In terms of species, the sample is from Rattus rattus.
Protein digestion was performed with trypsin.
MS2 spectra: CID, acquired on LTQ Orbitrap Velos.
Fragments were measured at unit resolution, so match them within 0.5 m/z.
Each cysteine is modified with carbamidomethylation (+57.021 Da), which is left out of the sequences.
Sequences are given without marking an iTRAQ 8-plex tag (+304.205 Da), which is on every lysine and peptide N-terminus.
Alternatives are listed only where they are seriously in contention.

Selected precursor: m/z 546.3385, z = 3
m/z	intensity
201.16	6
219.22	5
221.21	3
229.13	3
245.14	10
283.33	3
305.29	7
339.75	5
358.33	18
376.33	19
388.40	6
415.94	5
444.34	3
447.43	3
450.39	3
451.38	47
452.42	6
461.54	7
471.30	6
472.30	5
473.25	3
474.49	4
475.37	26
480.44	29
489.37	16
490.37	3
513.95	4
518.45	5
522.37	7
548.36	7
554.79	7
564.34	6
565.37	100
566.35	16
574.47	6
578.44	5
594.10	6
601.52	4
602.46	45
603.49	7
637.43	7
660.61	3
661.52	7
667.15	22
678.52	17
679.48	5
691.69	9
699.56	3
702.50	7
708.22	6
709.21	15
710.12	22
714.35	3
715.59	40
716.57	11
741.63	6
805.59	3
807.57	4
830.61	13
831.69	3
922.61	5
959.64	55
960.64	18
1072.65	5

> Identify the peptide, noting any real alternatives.
  ALLIDELNK | 99%

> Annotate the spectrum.
451.38 y1 | 565.37 y2 | 678.52 y3 | 339.75 y3++ | 807.57 y4 | 922.61 y5 | 518.45 y6++ | 376.33 b1 | 489.37 b2 | 245.14 b2++ | 602.46 b3 | 715.59 b4 | 358.33 b4++ | 830.61 b5 | 415.94 b5++ | 959.64 b6 | 480.44 b6++ | 1072.65 b7 | 594.10 b8++ | 548.36 y2-NH3 | 661.52 y3-NH3 | 574.47 a3 | 452.42 y1 isotope | 490.37 b2 isotope | 566.35 y2 isotope | 603.49 b3 isotope | 679.48 y3 isotope | 716.57 b4 isotope | 831.69 b5 isotope | 960.64 b6 isotope

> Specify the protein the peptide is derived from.
Anillin, actin binding protein (Anln, A0A8I6AE50, Rattus norvegicus), residues 761 to 769; number of other genes with the same peptide: 2.

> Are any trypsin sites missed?
Count: 0.

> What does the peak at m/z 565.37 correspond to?
mz=565.37; ion=y2; description=the last 2 residues (NK), charge 1+